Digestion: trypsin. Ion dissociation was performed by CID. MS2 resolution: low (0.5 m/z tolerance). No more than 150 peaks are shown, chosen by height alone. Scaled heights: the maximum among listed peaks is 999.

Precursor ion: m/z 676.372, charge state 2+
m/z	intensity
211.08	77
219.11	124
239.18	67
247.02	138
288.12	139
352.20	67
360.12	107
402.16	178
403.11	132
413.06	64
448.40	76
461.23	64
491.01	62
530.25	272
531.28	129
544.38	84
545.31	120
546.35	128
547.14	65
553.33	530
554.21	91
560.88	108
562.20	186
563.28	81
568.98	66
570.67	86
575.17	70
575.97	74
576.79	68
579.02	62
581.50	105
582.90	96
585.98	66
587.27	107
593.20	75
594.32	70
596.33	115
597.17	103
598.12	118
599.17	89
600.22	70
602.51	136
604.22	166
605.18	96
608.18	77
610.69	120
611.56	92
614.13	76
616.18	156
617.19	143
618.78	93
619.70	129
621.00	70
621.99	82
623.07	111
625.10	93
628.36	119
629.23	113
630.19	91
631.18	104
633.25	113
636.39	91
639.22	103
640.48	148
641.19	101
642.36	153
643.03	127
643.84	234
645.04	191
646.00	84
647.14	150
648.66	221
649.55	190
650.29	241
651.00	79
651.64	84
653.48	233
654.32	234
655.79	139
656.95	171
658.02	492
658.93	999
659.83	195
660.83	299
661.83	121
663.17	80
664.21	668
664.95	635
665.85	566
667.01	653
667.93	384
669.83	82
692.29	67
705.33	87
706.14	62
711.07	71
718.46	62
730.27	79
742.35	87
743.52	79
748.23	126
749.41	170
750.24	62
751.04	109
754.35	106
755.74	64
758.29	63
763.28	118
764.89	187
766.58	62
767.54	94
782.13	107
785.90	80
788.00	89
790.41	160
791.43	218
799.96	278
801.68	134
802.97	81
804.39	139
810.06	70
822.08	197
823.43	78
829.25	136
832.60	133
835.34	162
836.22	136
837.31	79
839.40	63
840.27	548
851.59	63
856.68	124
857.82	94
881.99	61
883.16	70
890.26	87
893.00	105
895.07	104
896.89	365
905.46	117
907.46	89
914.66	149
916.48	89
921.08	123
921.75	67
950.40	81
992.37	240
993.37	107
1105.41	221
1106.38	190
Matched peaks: y2+ +LR at 288.12 | y3+ +N at 402.16 | y4+ +Q at 530.25 | y6+ +LF at 790.41 | y7+ +D at 905.46 | y8+ +S at 992.37 | y9+ +L at 1105.41 | y9++ at 553.33 | b2+ +FV at 247.02 | b3+ +L at 360.12 | b5+ +SD at 562.20 | b8+ +LFQ at 950.40 | b7-H2O+ at 804.39 | a2+ at 219.11 | p-H2O++ at 667.01 | y4+ 13C at 531.28 | b5+ 13C at 563.28 | y8+ 13C at 993.37 | y9+ 13C at 1106.38
Top candidate: FVLSDLFQNLR (confidence 99%)
Bond coverage: 7 of 10 | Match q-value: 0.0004 | Precursor neutral mass: 1350.729 Da